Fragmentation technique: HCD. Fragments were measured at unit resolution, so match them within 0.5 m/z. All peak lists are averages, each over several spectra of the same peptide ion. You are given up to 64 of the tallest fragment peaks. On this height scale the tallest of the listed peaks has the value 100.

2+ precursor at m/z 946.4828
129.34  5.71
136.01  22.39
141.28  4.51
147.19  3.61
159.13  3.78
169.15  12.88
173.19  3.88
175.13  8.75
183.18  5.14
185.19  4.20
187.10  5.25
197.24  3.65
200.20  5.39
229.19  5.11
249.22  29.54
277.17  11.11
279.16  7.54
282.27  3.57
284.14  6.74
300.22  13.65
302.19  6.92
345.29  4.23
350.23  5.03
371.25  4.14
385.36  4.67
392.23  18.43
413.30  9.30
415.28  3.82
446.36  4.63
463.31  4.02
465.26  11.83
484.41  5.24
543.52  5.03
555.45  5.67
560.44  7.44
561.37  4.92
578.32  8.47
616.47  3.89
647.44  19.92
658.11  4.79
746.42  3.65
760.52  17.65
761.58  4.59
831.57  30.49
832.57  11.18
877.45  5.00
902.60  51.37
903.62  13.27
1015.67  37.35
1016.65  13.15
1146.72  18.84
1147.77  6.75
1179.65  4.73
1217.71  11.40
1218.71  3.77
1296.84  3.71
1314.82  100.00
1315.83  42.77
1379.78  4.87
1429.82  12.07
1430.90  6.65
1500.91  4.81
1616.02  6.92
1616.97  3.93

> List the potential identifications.
LYDADPAMLAALSNTGIR
Estimated confidence: high

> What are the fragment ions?
imm Y (136.01), y1 (175.13), a2 (249.22), b2 (277.17), y3 (345.29), b3 (392.23), y4 (446.36), b4 (463.31), b5 (578.32), y6 (647.44), y13^2 (658.11), b7 (746.42), y7 (760.52), y7+i (761.58), y8 (831.57), y8+i (832.57), b8 (877.45), y9 (902.60), y9+i (903.62), y10 (1015.67), y10+i (1016.65), y11 (1146.72), y11+i (1147.77), y12 (1217.71), y12+i (1218.71), y13-18 (1296.84), y13 (1314.82), y13+i (1315.83), y14 (1429.82), y14+i (1430.90), y15 (1500.91), y16 (1616.02), y16+i (1616.97)